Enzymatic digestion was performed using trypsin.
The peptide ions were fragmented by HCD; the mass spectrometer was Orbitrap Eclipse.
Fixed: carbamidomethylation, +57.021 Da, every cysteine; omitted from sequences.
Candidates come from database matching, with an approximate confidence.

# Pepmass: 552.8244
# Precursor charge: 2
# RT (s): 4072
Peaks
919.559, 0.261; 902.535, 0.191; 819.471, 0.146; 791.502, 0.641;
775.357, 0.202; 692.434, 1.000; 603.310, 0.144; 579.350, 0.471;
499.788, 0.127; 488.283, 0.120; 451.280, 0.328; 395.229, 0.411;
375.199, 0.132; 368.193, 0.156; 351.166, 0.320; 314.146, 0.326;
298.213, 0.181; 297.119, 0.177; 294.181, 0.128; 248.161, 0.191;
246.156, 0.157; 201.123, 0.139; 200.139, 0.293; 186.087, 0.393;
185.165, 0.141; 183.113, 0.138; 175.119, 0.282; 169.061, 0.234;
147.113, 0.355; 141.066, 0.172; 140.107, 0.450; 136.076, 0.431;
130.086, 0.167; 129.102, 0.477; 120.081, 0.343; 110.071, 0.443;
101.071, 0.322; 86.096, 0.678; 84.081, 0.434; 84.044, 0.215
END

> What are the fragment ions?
{"y(1)+ +K": 147.11, "y(2)+ +T": 248.16, "y(3)+ +F": 395.23, "y(4)+ +K[+56.0262]": 579.35, "y(5)+ +L": 692.43, "y(6)+ +V": 791.50, "y(7)+ +Q": 919.56, "b(2)+ +AN": 186.09, "b(3)+ +Q": 314.15, "y(1)-H2O+": 129.10, "y(1)-NH3+": 130.09, "y(7)-NH3+": 902.54, "y(7)-H2O++": 451.28, "b(2)-NH3+": 169.06, "b(3)-NH3+": 297.12, "int(LK[+56.0262])": 298.21, "Imm-Q-NH3": 84.04, "Imm-K-NH3": 84.08, "Imm-L/I": 86.10, "Imm-Q": 101.07, "Imm-F": 120.08}

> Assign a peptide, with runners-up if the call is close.
1. ANQVLK[+56.0262]FTK	90%

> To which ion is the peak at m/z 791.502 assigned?
Ion y(6)+ is the peak at m/z 791.502: the last 6 residues (VLKFTK), charge 1+.

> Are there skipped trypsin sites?
Zero.

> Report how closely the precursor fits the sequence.
The deviation from the calculated m/z of 552.8242 is +0.3 ppm.

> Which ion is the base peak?
The peak at m/z 692.434 belongs to y(5)+, i.e. the last 5 residues (LKFTK), charge 1+.